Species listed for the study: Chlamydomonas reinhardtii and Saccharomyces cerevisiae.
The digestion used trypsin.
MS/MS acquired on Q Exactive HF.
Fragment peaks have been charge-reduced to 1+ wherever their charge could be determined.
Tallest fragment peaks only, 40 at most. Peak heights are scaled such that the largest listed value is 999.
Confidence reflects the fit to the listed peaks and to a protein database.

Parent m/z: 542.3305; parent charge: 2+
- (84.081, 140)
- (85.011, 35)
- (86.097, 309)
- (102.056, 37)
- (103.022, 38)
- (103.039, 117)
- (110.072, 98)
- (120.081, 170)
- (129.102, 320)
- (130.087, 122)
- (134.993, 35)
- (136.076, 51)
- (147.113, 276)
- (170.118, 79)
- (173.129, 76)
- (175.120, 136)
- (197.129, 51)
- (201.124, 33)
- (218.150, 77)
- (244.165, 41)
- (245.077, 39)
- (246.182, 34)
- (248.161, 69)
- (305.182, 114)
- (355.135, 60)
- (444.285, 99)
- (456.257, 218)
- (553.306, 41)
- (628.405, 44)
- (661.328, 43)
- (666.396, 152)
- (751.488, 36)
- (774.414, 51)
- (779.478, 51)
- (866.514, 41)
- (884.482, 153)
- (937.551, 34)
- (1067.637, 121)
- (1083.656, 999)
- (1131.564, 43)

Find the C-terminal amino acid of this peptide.
K = lysine.

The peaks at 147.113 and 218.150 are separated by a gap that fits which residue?
The spacing of 71.037 matches alanine (A), whose residue mass is 71.037.

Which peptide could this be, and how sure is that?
{"LRADPIISAK": 0.99}

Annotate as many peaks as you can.
Imm-K-NH3 84.081, Imm-L/I 86.097, y1-H2O 129.102, y1-NH3 130.087, y1 147.113, y2-NH3 201.124, y2 218.150, y3 305.182, b4 456.257, b5 553.306, y6 628.405, b6 666.396, a7 751.488, b7 779.478, b8 866.514, b9 937.551, parent 1083.656